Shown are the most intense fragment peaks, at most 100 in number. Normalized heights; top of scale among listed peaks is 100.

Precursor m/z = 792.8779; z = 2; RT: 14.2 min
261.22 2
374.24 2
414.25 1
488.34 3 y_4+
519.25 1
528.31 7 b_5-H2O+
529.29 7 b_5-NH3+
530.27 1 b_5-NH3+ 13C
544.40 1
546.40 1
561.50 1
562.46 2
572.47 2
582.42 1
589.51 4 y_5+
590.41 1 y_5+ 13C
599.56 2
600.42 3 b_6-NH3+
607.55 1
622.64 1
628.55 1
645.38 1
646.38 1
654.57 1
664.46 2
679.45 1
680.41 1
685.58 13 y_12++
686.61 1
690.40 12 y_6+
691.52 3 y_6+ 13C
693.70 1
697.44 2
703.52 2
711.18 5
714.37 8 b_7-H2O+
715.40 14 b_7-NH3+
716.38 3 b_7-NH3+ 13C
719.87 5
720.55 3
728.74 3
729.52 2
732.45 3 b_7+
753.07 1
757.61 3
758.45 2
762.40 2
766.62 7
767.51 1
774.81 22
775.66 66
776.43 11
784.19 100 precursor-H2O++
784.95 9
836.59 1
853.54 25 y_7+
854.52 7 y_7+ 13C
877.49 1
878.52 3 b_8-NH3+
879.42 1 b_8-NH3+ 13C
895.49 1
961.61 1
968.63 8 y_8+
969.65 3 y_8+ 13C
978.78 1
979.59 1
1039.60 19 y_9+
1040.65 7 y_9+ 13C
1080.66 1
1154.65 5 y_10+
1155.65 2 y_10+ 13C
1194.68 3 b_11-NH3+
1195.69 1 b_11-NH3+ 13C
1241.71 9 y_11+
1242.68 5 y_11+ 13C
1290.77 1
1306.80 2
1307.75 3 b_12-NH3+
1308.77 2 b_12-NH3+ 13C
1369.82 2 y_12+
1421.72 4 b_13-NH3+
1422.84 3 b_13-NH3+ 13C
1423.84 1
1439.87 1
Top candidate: QSKSDADYTTNLNK 0.99
Molecular formula: C65H105N19O27
Monoisotopic mass: 1583.7427 Da
Precursor error: -0.9 ppm
Backbone bonds with an ion: 9 of 13
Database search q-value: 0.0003
From protein: ABC transporter guanosine-binding protein NupN (nupN, O05252)
Position in protein: 83-96
Taxon: Bacillus subtilis
Observed mass: 1583.741 Da
Specificity: one end was not made by the enzyme
Residues the ladder does not order: Q1-S2, N11-K14

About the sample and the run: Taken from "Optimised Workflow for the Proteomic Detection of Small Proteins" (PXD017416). Sample from Bacillus subtilis subsp. subtilis str. 168. Sample details: strain: 168 trp+; material: cells (intracellular proteins); extract: Arg-C digest; method: LTQ Orbitrap Elite, CID. Fragmentation was carried out by CID. Fragments were measured at unit resolution, so match them within 0.5 m/z.